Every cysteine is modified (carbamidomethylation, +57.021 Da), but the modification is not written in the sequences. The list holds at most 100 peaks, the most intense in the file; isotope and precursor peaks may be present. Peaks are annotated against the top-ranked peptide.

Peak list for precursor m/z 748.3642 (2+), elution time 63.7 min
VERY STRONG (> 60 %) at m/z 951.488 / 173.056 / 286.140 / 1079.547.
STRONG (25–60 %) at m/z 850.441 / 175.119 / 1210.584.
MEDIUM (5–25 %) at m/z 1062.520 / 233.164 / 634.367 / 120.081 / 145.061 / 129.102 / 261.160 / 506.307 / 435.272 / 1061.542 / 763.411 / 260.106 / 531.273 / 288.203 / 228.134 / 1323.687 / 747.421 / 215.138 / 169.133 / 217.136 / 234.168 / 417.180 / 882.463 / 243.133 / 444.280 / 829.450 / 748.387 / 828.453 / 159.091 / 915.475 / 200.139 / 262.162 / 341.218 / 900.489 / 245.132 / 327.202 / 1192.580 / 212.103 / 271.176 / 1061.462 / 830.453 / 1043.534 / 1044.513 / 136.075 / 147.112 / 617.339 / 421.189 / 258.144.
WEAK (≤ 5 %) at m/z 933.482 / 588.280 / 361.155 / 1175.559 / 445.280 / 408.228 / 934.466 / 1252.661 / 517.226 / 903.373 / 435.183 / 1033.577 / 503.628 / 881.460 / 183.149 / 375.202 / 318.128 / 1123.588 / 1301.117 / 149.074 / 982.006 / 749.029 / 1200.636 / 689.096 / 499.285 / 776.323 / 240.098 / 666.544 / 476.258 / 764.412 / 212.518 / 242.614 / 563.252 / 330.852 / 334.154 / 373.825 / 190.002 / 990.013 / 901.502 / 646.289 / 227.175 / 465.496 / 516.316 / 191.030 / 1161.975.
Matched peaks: 175.12 y(1) +R; 288.20 y(2) +L; 435.27 y(3) +F; 506.31 y(4) +A; 634.37 y(5) +Q; 763.41 y(6) +E; 850.44 y(7) +S; 951.49 y(8) +T; 1079.55 y(9) +Q; 1210.58 y(10) +M; 173.06 b(1) +[Carbamyl]-E; 286.14 b(2) +L; 417.18 b(3) +M; 646.29 b(5) +QT; 1061.46 b(9); 271.18 y(2)-17; 617.34 y(5)-17; 933.48 y(8)-18; 934.47 y(8)-17; 1061.54 y(9)-18; 1062.52 y(9)-17; 531.27 y(9)-18^2; 1192.58 y(10)-18; 145.06 a(1); 258.14 a(2); 217.14 int LM-28; 233.16 int FL-28; 245.13 int LM; 260.11 int MQ; 261.16 int FL; 318.13 int TSE; 361.16 int MQT; 120.08 Imm-F; 234.17 int FL-28 isotope; 262.16 int FL isotope; 764.41 y(6) isotope
Sequence: [Carbamyl]-ELMQTSEQAFLR
Confidence: 99%
Bonds covered: 11 of 11 | From protein: Unconventional myosin-If (MYO1F, O00160)

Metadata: The sample analysed here came from Homo sapiens. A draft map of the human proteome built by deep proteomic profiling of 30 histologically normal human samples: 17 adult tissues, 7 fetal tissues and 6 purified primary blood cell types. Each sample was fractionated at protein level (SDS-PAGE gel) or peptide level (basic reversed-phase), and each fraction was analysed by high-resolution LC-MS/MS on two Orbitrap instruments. Experimental condition: clinical group: histologically normal; time: adult; material: monocytes; extract: basic reversed-phase peptide fractionation; method: basic reversed-phase fractionation, LTQ Orbitrap Elite; fraction: 07. The method of fragmentation was HCD.